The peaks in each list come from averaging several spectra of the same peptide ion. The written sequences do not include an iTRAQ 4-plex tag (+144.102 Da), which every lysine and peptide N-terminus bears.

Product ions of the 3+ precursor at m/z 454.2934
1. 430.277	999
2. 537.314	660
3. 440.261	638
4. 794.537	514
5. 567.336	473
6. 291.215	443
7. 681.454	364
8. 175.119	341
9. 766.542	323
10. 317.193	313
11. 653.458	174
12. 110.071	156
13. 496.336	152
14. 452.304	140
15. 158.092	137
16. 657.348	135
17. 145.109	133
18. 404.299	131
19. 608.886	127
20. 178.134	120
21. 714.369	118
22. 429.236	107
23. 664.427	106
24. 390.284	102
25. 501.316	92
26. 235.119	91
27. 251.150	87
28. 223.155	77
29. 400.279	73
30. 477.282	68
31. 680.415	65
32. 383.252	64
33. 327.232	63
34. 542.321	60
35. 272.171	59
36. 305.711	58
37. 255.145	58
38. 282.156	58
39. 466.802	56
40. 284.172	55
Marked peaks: [(175.119, "y_1+"), (317.193, "y_3+"), (430.277, "y_4+"), (567.336, "y_5+"), (284.172, "y_5++"), (680.415, "y_6+"), (400.279, "b_2+"), (305.711, "b_4++"), (681.454, "b_5+"), (794.537, "b_6+"), (158.092, "y_1-NH3+"), (383.252, "b_2-NH3+"), (496.336, "b_3-NH3+"), (664.427, "b_5-NH3+"), (653.458, "a_5+"), (766.542, "a_6+"), (223.155, "int LH-CO"), (251.150, "int LH"), (110.071, "Imm-H"), (145.109, "whole tag")]
Best match: VRLPALHIAAR, probability 0.99
Mods: only the fixed ones
Molecular formula: C59[13C]3H109N20[15N]O13

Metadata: The sample derives from Plasmodium falciparum. Precursors were fragmented using HCD.